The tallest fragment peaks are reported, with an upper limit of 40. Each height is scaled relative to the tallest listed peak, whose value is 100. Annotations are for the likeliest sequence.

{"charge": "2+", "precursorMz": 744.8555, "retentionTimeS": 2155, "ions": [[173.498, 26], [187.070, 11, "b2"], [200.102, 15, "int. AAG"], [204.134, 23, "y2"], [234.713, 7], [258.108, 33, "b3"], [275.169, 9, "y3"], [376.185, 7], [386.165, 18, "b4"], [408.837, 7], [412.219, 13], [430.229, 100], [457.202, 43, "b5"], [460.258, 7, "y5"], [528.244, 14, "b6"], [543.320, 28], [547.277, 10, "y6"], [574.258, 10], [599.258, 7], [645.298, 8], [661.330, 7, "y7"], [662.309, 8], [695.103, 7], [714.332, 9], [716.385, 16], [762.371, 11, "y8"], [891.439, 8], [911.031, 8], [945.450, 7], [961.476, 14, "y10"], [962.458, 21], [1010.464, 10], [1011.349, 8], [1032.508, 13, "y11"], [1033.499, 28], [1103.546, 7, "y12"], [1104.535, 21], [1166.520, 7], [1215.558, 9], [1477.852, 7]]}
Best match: (+27.99)-SAAQAAAQTNSNAAGK
Est. probability: 90%
Other possibilities: none in contention
Calculated monoisotopic mass: 1487.6964 Da
Explained intensity: 38%
Backbone bonds with an ion: 11 of 15
Protein match: SERPINE1 mRNA-binding protein 1 (Serbp1, Q9CY58)
Position in protein: 53-68
Measured neutral mass: 1487.696 Da
Stretches of unproven order: S1-A2, A7-Q8, N12-A13, G15-K16

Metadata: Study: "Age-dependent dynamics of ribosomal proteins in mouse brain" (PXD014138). Organism of origin: Mus musculus. Conditions of this sample: strain: CD-1 IGS. Enzyme used for proteolysis: trypsin. Spectrometer: Orbitrap Fusion.